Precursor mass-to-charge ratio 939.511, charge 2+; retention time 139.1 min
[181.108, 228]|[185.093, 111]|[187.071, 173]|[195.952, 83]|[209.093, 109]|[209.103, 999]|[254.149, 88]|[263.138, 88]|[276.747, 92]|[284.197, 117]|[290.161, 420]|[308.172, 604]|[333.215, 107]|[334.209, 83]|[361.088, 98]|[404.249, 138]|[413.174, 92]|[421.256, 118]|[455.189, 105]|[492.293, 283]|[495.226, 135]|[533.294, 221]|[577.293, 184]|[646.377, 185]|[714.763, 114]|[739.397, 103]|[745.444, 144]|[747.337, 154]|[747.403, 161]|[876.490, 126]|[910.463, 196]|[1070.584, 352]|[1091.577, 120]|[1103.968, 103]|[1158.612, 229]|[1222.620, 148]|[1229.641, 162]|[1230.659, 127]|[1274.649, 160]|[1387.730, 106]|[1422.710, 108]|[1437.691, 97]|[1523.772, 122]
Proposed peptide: HAVIALTYVYGIGNTSAK
Match confidence: fairly high
Mods: none
Share of listed intensity explained: 44%
Bond coverage: 7 of 17
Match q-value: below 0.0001
From protein: Small ribosomal subunit protein uS13 (rpsM, Q8KAJ5)
Location: 13-30
Stretches of unproven order: H1-A2, L6-V9, G11-I12, G13-K18
Peak labels: 577.293 = y6, 747.403 = y8, 910.463 = y9, 209.103 = b2, 308.172 = b3, 421.256 = b4, 492.293 = b5, 290.161 = b3-H2O, 181.108 = a2, 263.138 = internal YV, 284.197 = internal AVI

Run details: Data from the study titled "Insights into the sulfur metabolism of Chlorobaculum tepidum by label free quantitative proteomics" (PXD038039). The specimen is from Chlorobaculum tepidum TLS. The sample: material: whole cell lysate; time: 20 hours post incubation. The sample was digested using trypsin. The fragments were produced by HCD.